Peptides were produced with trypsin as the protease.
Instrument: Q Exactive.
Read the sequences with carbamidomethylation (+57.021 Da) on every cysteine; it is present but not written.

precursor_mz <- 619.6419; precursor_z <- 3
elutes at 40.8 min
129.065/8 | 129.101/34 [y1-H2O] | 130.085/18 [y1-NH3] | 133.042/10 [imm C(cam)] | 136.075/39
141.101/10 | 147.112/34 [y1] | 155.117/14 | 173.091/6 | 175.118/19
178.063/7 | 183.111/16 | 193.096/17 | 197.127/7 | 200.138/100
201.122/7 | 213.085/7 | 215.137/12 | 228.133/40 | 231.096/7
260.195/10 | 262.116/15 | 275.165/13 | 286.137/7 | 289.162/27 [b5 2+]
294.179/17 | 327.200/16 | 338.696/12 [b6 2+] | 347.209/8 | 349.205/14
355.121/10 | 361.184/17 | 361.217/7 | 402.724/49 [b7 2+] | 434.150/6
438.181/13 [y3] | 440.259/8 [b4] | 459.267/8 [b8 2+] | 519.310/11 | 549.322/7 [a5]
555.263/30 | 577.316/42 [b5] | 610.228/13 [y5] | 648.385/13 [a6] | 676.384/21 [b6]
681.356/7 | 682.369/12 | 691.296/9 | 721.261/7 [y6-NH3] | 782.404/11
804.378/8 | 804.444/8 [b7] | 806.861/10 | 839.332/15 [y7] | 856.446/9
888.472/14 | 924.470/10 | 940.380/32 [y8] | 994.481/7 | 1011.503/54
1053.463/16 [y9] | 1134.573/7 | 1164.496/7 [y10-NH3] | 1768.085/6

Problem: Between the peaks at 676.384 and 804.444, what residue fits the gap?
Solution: Peak-to-peak difference 128.060; matches glutamine (Q), residue mass 128.059.

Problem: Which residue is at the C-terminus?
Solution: Lysine (K).

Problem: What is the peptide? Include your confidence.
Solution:
- RPVSHVQITTQGDCMK (confidence 99%)
Likely also present: NISNQYGITTK, charge 2, m/z 619.82; its peaks: 228.133 b2, 349.205 y3, 519.310 y5, 682.369 y6, 924.470 y8, 1011.503 y9